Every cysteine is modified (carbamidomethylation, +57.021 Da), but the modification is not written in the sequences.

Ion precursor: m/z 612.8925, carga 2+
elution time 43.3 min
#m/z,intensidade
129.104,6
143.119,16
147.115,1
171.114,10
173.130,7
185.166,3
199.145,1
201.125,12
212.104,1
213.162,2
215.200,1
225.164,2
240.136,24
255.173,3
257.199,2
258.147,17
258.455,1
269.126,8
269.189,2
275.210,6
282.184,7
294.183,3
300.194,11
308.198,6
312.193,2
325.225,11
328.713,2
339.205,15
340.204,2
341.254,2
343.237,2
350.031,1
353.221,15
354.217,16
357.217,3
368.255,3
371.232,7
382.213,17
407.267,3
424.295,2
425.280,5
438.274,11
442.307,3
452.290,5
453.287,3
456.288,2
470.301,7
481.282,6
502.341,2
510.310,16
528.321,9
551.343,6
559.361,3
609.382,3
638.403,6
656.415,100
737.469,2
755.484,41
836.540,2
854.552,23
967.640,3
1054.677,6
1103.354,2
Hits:
  GLSLVVPGGGIKK - secure, 99%
Theoretical neutral mass: 1223.7602 Da; Mass error: +8.4 ppm; Protein match: Gamma-soluble NSF attachment protein (NAPG, Q99747); Residues: 270-282; Neutral mass: 1223.770 Da
Interpreted peaks: [(129.104, "y1-H2O"), (143.119, "a2"), (147.115, "y1"), (171.114, "b2"), (173.130, "internal LS-CO"), (185.166, "internal LV-CO"), (199.145, "internal VV"), (201.125, "internal LS"), (212.104, "internal PGG"), (213.162, "internal LV"), (240.136, "b3-H2O"), (257.199, "y2-H2O"), (258.147, "b3"), (269.126, "internal PGGG"), (275.210, "y2"), (282.184, "internal SLV-H2O"), (300.194, "internal SLV"), (328.713, "y7²⁺"), (343.237, "a4"), (353.221, "b4-H2O"), (371.232, "b4"), (382.213, "internal PGGGI"), (442.307, "a5"), (452.290, "b5-H2O"), (470.301, "b5"), (502.341, "y5"), (510.310, "internal PGGGIK"), (559.361, "y6"), (656.415, "y7"), (755.484, "y8"), (854.552, "y9"), (967.640, "y10"), (1054.677, "y11")]

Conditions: Material from Homo sapiens was analysed. Fragmentation | HCD.